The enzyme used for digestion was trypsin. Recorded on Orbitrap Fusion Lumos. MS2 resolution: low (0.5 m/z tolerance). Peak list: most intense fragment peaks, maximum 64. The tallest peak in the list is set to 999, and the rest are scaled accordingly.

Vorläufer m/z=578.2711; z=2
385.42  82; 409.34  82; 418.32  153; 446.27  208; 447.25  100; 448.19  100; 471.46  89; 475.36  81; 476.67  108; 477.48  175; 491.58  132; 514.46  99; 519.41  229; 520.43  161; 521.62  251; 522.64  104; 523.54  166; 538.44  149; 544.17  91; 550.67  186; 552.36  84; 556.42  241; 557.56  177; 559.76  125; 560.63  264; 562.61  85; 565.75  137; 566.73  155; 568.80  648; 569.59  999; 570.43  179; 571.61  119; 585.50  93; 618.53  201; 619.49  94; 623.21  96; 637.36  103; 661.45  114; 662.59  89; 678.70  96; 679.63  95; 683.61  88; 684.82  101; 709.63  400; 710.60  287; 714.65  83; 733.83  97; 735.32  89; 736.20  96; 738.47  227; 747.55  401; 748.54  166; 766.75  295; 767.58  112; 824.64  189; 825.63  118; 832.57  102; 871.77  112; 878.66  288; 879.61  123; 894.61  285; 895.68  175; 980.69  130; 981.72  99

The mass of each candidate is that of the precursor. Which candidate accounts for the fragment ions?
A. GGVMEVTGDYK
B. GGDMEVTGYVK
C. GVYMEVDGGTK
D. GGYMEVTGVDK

D: GGYMEVTGVDK. In terms of matched b and y ions, the counts are 2 for A, 3 for B, 3 for C and 11 for D.

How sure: 0.99
Peak assignments: 418.32 [y4], 519.41 [y5 +T], 618.53 [y6 +V], 747.55 [y7 +E], 878.66 [y8 +M], 409.34 [b4], 538.44 [b5 +E], 637.36 [b6 +V], 738.47 [b7 +T], 894.61 [b9 +GV], 569.59 [precursor-18^2], 619.49 [y6 M+1], 748.54 [y7 M+1], 879.61 [y8 M+1], 895.68 [b9 M+1]